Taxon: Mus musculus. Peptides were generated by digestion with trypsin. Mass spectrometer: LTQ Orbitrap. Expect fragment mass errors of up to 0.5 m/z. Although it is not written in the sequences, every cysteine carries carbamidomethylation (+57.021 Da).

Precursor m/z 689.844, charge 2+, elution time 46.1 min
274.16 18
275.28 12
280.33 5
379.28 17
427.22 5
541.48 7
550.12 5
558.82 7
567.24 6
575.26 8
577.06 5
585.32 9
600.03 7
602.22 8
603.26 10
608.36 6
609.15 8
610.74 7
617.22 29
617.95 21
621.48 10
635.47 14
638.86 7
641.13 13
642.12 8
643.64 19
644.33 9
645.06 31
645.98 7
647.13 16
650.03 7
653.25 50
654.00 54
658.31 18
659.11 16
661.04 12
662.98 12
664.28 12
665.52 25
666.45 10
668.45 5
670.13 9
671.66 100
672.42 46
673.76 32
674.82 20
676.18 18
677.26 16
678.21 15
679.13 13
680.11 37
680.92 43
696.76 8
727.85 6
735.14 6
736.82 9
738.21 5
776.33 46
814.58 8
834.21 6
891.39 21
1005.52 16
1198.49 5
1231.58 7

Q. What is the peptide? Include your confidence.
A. GTSQNDPNWVVR[+6.0201]
Confidence: 99%
Other candidates: none

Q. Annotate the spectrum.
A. 776.33 y_6; 680.92 precursor-H2O++; 891.39 y_7; 379.28 y_3; 1005.52 y_8; 603.26 b_6; 585.32 b_6-H2O; 610.74 y_10++; 567.24 y_9++; 1198.49 b_11; 280.33 y_2

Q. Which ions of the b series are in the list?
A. b6 and b11.

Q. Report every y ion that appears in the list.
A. y2, y3, y6, y7, y8, y9 and y10.